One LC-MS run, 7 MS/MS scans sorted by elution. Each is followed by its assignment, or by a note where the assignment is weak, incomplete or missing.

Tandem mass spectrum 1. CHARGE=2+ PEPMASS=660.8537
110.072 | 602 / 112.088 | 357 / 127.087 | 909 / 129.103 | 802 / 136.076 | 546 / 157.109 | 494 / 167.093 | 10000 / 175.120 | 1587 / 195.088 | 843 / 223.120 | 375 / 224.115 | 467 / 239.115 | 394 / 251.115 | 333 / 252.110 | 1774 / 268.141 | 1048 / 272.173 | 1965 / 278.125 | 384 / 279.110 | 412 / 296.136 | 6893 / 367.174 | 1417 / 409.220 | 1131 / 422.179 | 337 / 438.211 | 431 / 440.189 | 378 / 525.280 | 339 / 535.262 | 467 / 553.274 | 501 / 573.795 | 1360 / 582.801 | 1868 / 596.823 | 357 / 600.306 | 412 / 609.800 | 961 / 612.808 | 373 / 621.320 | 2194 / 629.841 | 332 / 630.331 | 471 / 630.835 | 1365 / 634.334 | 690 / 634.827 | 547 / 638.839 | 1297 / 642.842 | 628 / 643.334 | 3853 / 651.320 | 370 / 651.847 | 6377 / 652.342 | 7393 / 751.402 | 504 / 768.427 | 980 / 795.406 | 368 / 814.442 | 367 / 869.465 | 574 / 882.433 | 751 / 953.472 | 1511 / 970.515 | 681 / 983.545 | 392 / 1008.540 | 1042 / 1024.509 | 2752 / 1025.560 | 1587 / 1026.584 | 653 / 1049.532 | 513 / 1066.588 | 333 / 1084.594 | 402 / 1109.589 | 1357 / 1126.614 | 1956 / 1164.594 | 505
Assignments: 175.12 -> y1, 272.17 -> y2, 768.43 -> y6, 1025.56 -> y9, 1126.61 -> y10, 296.14 -> b2, 440.19 -> b4, 553.27 -> b5, 1049.53 -> b9, 573.80 -> b10^2, 157.11 -> y1-18, 751.40 -> y6-17, 1008.54 -> y9-17, 1109.59 -> y10-17, 278.13 -> b2-18, 422.18 -> b4-18, 535.26 -> b5-18, 438.21 -> b8-18^2, 167.09 -> a1, 268.14 -> a2, 525.28 -> a5, 651.85 -> precursor-18^2, 652.34 -> precursor-17^2, 110.07 -> immonium H, 112.09 -> immonium R-17
Suggested sequence: H[Carbamidomethyl]TGSIGPWRPR [85%]
Chemical formula: C58H89N21O15
Precursor mass error: +6.2 ppm
Residues whose order the peaks leave open: G3-S4, G6-R9

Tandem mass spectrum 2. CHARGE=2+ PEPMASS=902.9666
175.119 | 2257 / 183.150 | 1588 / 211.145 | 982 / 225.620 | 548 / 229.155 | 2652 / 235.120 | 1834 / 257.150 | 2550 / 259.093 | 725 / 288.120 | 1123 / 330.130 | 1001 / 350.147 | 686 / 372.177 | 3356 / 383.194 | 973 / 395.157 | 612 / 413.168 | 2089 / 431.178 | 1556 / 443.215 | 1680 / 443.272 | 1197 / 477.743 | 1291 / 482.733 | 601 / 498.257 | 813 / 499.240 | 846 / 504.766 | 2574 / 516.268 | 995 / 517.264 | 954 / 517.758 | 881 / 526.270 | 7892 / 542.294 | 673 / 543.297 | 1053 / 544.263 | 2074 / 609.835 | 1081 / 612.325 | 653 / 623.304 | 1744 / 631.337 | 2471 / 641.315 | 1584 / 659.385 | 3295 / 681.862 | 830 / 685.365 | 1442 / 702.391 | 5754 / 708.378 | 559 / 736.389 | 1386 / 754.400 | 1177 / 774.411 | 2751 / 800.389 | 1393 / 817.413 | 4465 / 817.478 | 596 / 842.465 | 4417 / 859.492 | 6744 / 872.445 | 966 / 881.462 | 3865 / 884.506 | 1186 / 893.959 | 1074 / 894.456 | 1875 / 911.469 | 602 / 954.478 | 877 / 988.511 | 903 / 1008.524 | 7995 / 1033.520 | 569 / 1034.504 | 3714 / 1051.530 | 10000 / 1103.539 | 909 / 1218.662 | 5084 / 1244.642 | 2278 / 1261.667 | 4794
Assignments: 175.12 -> y1, 659.39 -> y6, 774.41 -> y7, 911.47 -> y8, 1008.52 -> y9, 504.77 -> y9^2, 1218.66 -> y11, 609.84 -> y11^2, 894.46 -> b8, 893.96 -> precursor-18^2, 288.12 -> internal DAT, 350.15 -> internal PHD
Suggested sequence: [Carbamidomethyl]-IEDATPIPHDGTTPKR [15%]; else IE[Carbamidomethyl]DATPIPHDGTTPKR [10%]; else IED[Carbamidomethyl]ATPIPHDGTTPKR [10%]

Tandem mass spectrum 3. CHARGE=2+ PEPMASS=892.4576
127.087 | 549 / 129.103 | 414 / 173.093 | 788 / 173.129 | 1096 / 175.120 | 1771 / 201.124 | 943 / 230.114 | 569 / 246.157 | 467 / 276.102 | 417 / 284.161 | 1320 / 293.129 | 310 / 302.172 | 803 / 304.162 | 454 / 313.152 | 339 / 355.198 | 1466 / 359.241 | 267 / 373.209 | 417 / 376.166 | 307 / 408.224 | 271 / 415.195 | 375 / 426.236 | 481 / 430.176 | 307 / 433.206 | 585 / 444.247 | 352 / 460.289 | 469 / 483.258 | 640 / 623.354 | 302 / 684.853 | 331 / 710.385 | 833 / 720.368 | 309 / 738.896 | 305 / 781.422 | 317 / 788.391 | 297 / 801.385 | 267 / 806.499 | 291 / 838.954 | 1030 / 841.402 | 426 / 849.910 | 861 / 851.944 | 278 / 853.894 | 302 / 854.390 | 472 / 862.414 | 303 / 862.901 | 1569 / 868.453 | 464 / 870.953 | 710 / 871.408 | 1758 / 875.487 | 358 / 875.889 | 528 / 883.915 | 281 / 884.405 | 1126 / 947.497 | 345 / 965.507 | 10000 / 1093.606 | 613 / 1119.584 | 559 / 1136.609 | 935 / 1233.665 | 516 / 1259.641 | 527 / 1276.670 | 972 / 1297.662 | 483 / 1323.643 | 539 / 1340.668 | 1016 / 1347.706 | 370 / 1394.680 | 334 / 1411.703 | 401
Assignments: 175.12 -> y1, 246.16 -> y2, 359.24 -> y3, 460.29 -> y4, 623.35 -> y5, 710.39 -> y6, 781.42 -> y7, 868.45 -> y8, 965.51 -> y9, 483.26 -> y9^2, 1136.61 -> y10, 1340.67 -> y12, 1411.70 -> y13, 201.12 -> b2, 302.17 -> b3, 373.21 -> b4, 444.25 -> b5, 947.50 -> y9-18, 1119.58 -> y10-17, 1276.67 -> y12-64, 1323.64 -> y12-17, 1347.71 -> y13-64, 1394.68 -> y13-17, 284.16 -> b3-18, 355.20 -> b4-18, 426.24 -> b5-18, 173.13 -> a2, 173.09 -> internal TA, 276.10 -> internal AGM[Oxidation], 376.17 -> internal GM[Oxidation]K[Carbamyl]
Suggested sequence: SLTAAGM[Oxidation]K[Carbamyl]PSASYTLAR [90%]
Chemical formula: C75H126N22O26S
Precursor mass error: +4.0 ppm
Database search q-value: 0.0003
Residues whose order the peaks leave open: S1-L2, G6-M7

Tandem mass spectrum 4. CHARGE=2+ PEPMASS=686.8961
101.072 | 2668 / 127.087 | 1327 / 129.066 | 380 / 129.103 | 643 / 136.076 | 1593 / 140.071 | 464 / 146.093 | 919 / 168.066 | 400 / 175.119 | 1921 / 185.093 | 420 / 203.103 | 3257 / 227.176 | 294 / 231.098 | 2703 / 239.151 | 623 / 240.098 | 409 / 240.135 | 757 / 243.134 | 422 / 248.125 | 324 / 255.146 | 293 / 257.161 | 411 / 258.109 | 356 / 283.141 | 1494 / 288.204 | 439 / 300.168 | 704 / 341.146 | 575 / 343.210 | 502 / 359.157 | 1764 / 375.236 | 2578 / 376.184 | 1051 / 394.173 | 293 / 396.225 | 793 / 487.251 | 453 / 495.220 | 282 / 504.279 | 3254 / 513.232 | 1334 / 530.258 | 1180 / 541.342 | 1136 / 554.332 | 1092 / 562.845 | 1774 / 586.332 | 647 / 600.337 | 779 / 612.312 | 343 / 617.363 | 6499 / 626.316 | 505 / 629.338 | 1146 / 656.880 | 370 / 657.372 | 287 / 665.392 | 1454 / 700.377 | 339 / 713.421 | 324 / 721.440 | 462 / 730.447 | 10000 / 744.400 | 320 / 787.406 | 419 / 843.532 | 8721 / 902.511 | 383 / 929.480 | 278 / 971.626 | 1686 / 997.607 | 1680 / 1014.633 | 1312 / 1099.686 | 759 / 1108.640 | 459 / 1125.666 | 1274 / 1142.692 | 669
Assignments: 175.12 -> y1, 288.20 -> y2, 375.24 -> y3, 504.28 -> y4, 617.36 -> y5, 730.45 -> y6, 843.53 -> y7, 1014.63 -> y8, 1142.69 -> y9, 231.10 -> b2, 359.16 -> b3, 530.26 -> b4, 487.25 -> y4-17, 600.34 -> y5-17, 713.42 -> y6-17, 997.61 -> y8-17, 1125.67 -> y9-17, 562.85 -> y9-18^2, 341.15 -> b3-18, 513.23 -> b4-17, 626.32 -> b5-17, 203.10 -> a2, 227.18 -> internal II, 240.10 -> internal EQ-18, 243.13 -> internal LE, 258.11 -> internal EQ, 300.17 -> internal QK[Carbamyl], 101.07 -> immonium Q
Suggested sequence: TEQK[Carbamyl]IILESIR [90%]
Chemical formula: C59H105N17O20
Precursor mass error: +4.0 ppm
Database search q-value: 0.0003
Residues whose order the peaks leave open: T1-E2

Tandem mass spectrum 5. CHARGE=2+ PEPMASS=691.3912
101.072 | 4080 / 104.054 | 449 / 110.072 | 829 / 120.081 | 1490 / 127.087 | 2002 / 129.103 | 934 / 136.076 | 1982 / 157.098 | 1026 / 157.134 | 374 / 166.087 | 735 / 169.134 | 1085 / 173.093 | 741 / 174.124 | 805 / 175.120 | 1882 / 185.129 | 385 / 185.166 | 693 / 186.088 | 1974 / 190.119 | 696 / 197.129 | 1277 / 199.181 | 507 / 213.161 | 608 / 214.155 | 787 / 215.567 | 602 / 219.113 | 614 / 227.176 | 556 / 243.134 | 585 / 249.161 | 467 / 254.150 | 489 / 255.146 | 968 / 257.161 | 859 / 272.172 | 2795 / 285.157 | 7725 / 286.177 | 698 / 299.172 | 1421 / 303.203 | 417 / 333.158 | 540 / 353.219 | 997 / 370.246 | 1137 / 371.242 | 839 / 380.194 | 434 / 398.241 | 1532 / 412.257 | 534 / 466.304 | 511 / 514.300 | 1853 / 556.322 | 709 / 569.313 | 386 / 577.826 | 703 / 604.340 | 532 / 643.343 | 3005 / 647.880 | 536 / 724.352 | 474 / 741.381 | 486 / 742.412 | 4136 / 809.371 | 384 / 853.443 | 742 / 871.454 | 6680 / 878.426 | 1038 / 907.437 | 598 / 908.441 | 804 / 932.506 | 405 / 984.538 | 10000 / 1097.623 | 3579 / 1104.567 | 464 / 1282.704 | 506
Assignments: 175.12 -> y1, 272.17 -> y2, 371.24 -> y3, 514.30 -> y4, 643.34 -> y5, 742.41 -> y6, 871.45 -> y7, 984.54 -> y8, 1097.62 -> y9, 1282.70 -> y11, 157.10 -> b2, 285.16 -> b3, 398.24 -> b4, 255.15 -> y2-17, 853.44 -> y7-18, 604.34 -> y10-18^2, 129.10 -> a2, 257.16 -> a3, 370.25 -> a4, 169.13 -> internal VP-28, 186.09 -> internal GQ, 197.13 -> internal VP, 199.18 -> internal IL-28, 227.18 -> internal IL, 243.13 -> internal LE, 299.17 -> internal GQI, 412.26 -> internal GQIL, 101.07 -> immonium Q
Suggested sequence: VGQILEVEE[Methyl]VPR [90%]
Chemical formula: C61H104N16O20
Precursor mass error: +4.7 ppm
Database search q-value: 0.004
Residues whose order the peaks leave open: none

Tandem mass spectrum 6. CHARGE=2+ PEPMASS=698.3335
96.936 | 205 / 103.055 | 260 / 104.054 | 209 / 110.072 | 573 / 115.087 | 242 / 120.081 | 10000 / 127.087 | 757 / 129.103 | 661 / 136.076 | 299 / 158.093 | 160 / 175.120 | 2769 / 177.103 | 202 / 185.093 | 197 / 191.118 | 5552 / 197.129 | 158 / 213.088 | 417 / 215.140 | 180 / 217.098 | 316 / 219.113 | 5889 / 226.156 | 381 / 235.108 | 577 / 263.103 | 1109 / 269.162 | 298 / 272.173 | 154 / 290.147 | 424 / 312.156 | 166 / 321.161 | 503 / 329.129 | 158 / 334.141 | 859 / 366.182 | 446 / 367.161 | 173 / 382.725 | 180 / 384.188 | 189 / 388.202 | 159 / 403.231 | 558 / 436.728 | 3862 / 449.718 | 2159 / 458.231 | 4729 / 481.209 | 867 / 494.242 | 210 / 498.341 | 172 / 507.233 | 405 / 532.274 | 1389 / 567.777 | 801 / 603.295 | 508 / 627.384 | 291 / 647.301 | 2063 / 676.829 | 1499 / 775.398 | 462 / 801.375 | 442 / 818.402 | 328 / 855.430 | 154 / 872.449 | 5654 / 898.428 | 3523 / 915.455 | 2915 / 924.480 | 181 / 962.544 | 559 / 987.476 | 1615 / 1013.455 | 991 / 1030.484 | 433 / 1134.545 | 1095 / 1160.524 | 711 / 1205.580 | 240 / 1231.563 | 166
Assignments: nothing assigned
Suggested sequence: unknown

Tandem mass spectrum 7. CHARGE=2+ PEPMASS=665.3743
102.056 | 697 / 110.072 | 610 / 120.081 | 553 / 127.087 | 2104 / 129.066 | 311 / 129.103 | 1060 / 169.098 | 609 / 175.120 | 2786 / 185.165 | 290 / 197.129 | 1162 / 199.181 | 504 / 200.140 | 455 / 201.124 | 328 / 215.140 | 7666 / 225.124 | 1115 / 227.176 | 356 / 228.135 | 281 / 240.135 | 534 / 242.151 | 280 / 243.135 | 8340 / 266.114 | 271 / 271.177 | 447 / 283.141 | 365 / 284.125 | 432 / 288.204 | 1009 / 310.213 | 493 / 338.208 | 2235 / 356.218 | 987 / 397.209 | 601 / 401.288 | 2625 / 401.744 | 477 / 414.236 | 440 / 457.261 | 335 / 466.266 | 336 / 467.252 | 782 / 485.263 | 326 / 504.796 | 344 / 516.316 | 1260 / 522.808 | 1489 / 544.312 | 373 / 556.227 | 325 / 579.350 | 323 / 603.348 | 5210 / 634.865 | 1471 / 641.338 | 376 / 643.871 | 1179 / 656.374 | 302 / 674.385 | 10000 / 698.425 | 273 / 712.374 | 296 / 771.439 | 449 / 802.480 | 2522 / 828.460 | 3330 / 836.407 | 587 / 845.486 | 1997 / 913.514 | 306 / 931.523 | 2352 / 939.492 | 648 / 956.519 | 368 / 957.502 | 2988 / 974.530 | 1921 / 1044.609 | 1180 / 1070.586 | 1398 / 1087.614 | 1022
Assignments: 175.12 -> y1, 288.20 -> y2, 401.29 -> y3, 516.32 -> y4, 603.35 -> y5, 674.39 -> y6, 802.48 -> y7, 401.74 -> y7^2, 974.53 -> y8, 1087.61 -> y9, 544.31 -> y9^2, 243.14 -> b2, 356.22 -> b3, 271.18 -> y2-17, 956.52 -> y8-18, 957.50 -> y8-17, 1070.59 -> y9-17, 225.12 -> b2-18, 338.21 -> b3-18, 102.06 -> a1, 215.14 -> a2, 199.18 -> internal LL-28, 200.14 -> internal KA, 227.18 -> internal LL, 414.24 -> internal LD[Carbamidomethyl]K
Suggested sequence: ELLD[Carbamidomethyl]KASDLLR [75%]

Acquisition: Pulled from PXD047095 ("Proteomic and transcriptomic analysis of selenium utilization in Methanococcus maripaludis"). The sample was taken from Methanococcus maripaludis. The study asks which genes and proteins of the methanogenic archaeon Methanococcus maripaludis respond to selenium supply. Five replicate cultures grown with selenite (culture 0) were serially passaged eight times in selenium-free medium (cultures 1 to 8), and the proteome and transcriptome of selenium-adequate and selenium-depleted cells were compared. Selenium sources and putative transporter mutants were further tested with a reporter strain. The sample: strain: JJ (DSM 2067); genome: CP026606; material: cells; medium: McSe medium. The proteins had been digested by trypsin. Acquisition details: instrument Q Exactive, fragmentation HCD.